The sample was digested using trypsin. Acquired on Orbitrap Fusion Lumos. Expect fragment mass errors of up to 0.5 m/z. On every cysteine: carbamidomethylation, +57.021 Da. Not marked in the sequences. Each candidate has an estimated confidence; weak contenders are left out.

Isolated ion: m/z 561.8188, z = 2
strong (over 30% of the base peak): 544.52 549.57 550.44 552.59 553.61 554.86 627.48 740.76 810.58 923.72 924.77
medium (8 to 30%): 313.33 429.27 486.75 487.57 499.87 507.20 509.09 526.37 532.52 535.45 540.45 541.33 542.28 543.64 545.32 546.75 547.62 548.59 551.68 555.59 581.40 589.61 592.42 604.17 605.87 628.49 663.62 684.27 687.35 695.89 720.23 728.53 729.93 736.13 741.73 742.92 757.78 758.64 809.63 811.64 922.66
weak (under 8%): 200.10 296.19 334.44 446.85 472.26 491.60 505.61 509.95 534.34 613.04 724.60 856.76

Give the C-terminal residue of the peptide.
The residue is lysine (K).

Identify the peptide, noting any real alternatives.
- AQLFINAFAK - high, 99%

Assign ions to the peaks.
550.44 (y_5) | 663.62 (y_6 +I) | 810.58 (y_7 +F) | 923.72 (y_8 +L) | 200.10 (b_2 +AQ) | 313.33 (b_3 +L) | 687.35 (b_6 +FIN) | 758.64 (b_7 +A) | 296.19 (b_3-NH3) | 555.59 (b_5-H2O) | 552.59 (p-H2O²⁺) | 811.64 (y_7 13C) | 924.77 (y_8 13C)